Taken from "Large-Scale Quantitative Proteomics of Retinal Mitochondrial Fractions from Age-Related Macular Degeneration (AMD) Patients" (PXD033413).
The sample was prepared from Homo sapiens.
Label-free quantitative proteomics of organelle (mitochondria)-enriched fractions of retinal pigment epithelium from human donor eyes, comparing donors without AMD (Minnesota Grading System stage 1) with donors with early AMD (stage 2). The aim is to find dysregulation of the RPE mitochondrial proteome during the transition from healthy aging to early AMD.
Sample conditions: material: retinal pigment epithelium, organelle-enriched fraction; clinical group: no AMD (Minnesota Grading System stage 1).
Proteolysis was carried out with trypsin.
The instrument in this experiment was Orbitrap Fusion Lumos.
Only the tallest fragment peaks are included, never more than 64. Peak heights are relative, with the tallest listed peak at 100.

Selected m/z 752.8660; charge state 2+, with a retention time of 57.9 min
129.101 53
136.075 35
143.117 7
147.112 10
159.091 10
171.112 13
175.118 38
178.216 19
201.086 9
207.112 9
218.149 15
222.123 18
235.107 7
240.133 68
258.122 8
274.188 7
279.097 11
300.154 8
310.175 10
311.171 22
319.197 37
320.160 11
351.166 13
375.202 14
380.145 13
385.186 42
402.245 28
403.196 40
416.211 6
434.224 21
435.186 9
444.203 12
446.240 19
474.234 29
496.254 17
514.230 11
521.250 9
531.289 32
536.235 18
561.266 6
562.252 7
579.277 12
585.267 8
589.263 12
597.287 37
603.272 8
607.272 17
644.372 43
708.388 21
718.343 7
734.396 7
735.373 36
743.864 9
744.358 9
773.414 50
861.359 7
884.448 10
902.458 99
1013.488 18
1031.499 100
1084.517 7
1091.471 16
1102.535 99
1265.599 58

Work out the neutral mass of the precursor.
The value is 1503.717 Da, the product of (m/z − 1.00728) and 2.

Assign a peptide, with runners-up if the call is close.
{"(pyro)-QKYAEEELEQVR": "almost certain"}

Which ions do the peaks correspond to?
136.08  Imm-Y
175.12  y1
201.09  int AE
207.11  int YA-CO
222.12  b2-H2O
235.11  int YA
240.13  b2
274.19  y2
375.20  a3
385.19  b3-H2O
402.25  y3
403.20  b3
446.24  a4
474.23  b4
531.29  y4
585.27  b5-H2O
603.27  b5
607.27  b10-H2O++
644.37  y5
743.86  parent-H2O++
744.36  parent-NH3++
773.41  y6
861.36  b7
884.45  y7-H2O
902.46  y7
1013.49  y8-H2O
1031.50  y8
1084.52  y9-H2O
1102.54  y9
1265.60  y10

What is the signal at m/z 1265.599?
The peak at m/z 1265.599 is y10: the last 10 residues (YAEEELEQVR), charge 1+.

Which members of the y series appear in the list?
y1, y2, y3, y4, y5, y6, y7, y8, y9 and y10.

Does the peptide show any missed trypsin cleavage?
1; cleavage was missed after K2.

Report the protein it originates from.
Stromal interaction molecule 1 (STIM1, Q13586), residues 314 to 325.